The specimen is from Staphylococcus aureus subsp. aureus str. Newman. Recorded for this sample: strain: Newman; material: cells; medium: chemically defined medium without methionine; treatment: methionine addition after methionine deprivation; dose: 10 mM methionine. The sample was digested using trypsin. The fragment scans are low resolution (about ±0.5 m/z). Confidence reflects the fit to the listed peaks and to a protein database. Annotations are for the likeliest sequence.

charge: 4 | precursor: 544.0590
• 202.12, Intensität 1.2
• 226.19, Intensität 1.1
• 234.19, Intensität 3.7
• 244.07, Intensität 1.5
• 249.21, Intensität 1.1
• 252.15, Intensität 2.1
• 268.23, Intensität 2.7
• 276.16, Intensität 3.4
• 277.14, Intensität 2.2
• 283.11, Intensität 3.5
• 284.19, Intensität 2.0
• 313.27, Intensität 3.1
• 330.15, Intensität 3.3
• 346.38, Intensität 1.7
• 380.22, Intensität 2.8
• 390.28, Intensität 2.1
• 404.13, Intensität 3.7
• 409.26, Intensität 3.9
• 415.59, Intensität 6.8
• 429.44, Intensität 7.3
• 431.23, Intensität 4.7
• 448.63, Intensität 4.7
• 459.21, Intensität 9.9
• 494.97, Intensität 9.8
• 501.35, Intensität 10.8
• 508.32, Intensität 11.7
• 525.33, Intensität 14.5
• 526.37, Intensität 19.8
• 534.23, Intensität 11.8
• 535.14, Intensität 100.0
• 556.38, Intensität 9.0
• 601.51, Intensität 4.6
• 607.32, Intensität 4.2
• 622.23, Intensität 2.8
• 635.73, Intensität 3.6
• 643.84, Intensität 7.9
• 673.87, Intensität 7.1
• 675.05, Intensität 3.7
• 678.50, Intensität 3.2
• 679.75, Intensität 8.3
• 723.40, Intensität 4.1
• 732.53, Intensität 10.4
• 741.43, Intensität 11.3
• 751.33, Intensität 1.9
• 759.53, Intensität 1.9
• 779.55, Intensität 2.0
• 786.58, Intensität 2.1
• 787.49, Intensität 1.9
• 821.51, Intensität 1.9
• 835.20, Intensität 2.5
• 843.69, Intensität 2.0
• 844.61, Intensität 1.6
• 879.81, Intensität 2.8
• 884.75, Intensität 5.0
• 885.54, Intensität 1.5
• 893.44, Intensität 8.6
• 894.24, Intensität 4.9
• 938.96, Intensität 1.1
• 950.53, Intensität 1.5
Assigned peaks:
- y5, 601.51
- y7, 786.58
- y13²⁺, 741.43
- y13³⁺, 494.97
- b4, 556.38
- b10²⁺, 643.84
- b12³⁺, 501.35
- b13³⁺, 525.33
- b15²⁺, 893.44
- y2-H2O, 234.19
- y13-H2O²⁺, 732.53
- y14-H2O³⁺, 534.23
Potential peptides:
1. R[Label:13C(6)15N(4)]IYIK[Label:13C(6)15N(2)]DENVHTNANVK[Label:13C(6)15N(2)]PK[Label:13C(6)15N(2)]: very high, 99%
Chemical formula: C70[13C]24H155N19[15N]10O28; Monoisotopic mass: 2172.2105 Da; Bonds covered: 7 of 17; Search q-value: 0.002; Organism: Staphylococcus aureus; Observed mass: 2172.207 Da; Order taken from the database: R1-I4, D6-H10, N14-V15, K16-K18